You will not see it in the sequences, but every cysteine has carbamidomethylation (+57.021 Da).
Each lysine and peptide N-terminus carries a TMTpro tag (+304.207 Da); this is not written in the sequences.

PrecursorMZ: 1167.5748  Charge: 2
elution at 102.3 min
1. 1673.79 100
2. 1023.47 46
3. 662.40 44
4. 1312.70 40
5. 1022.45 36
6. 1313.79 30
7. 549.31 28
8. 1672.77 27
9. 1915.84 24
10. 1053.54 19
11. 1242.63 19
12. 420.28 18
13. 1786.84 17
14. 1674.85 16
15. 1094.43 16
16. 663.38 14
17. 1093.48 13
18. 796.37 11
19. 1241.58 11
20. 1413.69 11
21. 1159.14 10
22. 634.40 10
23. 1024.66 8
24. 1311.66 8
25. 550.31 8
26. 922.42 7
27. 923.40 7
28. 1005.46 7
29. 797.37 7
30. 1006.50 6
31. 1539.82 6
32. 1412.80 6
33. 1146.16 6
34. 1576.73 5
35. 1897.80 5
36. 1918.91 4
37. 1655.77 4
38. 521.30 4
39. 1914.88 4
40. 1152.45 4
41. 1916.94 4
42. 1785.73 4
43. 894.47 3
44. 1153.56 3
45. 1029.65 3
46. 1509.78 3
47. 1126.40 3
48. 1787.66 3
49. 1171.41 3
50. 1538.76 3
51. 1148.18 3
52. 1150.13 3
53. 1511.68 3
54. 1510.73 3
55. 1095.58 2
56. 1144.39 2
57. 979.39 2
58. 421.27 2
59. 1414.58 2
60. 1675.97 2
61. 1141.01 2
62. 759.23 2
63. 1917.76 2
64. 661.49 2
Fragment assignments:
y6+: 796.37
y8+: 1022.45
y9+: 1093.48
y11+: 1311.66
y12+: 1412.80
y14+: 1672.77
y15+: 1785.73
y16+: 1914.88
b1+: 420.28
b2+: 549.31
b3+: 662.40
b5+: 922.42
b6+: 1023.47
b8+: 1241.58
b9+: 1312.70
b11+: 1538.76
y14-NH3+: 1655.77
y16-NH3+: 1897.80
b7-H2O+: 1152.45
a2+: 521.30
a3+: 634.40
a5+: 894.47
b1+ isotope: 421.27
b2+ isotope: 550.31
b3+ isotope: 663.38
y6+ isotope: 797.37
b6+ isotope: 1024.66
b9+ isotope: 1313.79
Candidate peptides:
1. DELPYTFAAPESYEELR: 0.99
PTMs: only the fixed ones; Monoisotopic mass: 2333.1388 Da; Precursor error: -1.6 ppm; Explained intensity: 55%; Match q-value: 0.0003; Precursor neutral mass: 2333.135 Da

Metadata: Source organism: Homo sapiens. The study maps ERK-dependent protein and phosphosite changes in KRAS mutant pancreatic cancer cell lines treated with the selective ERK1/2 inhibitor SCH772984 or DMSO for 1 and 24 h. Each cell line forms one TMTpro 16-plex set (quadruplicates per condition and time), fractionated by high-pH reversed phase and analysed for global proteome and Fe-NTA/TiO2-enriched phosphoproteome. Urea lysis, reduction/alkylation, LysC/trypsin digestion, TMTpro 16-plex labelling, high-pH RP fractionation (24 proteome fractions; Fe-NTA then TiO2 phosphoenrichment), nanoLC C18 120 min on Orbitrap Fusion Lumos, SPS-MS3 for proteome, HCD MS2 for phosphoproteome. Sample details: material: cultured cells; health: pancreatic ductal adenocarcinoma (KRAS mutant); extract: total peptides (global proteome); multiplexed conditions: SCH772984 1 uM vs vehicle (DMSO), 1 h and 24 h; fraction: 8. The protease used was trypsin. Spectra from Orbitrap Fusion Lumos, fragmentation method CID. Fragments were measured at unit resolution, so match them within 0.5 m/z.